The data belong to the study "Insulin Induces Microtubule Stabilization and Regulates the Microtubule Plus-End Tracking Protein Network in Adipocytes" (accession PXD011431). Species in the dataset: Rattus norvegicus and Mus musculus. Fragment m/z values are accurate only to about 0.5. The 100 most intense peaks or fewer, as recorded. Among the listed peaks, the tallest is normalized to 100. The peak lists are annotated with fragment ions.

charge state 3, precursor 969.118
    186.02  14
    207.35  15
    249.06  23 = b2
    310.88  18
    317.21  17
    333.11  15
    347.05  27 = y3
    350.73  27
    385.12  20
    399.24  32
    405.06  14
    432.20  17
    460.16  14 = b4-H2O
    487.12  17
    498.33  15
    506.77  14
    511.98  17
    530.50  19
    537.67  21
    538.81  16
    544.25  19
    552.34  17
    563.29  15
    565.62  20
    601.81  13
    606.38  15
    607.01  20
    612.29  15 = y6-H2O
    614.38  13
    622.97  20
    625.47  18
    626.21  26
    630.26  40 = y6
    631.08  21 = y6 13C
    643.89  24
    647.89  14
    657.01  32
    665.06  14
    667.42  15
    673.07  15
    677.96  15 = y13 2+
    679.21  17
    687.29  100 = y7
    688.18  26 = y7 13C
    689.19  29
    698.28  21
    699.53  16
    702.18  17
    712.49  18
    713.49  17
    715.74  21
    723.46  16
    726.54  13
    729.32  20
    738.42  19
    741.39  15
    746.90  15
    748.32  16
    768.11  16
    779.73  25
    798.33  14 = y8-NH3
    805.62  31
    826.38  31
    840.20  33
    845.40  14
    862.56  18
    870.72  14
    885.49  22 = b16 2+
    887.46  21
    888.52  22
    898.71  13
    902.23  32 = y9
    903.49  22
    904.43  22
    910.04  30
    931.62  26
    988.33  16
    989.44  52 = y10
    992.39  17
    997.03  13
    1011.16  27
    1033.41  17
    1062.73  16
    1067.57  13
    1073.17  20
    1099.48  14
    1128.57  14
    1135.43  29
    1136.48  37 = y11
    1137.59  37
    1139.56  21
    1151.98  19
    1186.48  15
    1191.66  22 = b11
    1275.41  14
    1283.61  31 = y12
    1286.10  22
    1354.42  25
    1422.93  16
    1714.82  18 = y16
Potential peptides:
* TM(ox)TQSLVTLAEDNMAFFSSQGPGETAR - 95%
PTMs: oxidation on M2 | Molecular formula: C122H193N33O45S2 | Backbone bonds with an ion: 10 of 26 | Observed mass: 2904.332 Da | Stretches of unproven order: T1-M2, T3-E11, D12-M14, S19-Q20, P22-E24, T25-R27